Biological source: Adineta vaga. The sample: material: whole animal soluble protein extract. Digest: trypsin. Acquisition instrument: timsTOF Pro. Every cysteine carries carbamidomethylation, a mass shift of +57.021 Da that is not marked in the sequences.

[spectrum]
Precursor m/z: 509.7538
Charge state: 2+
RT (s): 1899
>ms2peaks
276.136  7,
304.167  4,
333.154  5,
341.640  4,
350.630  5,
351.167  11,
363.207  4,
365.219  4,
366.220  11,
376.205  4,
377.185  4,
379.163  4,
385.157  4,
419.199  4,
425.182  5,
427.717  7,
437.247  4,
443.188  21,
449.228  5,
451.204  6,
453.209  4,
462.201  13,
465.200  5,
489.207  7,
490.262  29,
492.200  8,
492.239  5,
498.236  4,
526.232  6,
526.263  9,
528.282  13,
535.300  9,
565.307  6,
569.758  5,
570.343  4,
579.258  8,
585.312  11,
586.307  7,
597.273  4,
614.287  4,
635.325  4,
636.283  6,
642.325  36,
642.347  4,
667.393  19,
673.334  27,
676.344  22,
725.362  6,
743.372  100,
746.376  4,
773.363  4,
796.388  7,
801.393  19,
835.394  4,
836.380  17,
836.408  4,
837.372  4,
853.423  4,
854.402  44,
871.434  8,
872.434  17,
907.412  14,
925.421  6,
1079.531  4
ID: FQTGGYFAK
Reliability: 99%
Other candidates: none in contention
Mods: none
Molecular formula: C49H67N11O13
Theoretical neutral mass: 1017.4920 Da
Precursor mass error: +1.0 ppm
Backbone bonds with an ion: 6 of 8
Observed mass: 1017.493 Da
Assigned peaks:
- b2, 276.136
- y3, 365.219
- b3, 377.185
- TGGY internal, 379.163
- GGYF internal, 425.182
- y4, 528.282
- y5, 585.312
- b6-18, 636.283
- y6, 642.325
- y7-18, 725.362
- y7, 743.372
- y8-18, 853.423
- y8-17, 854.402
- y8, 871.434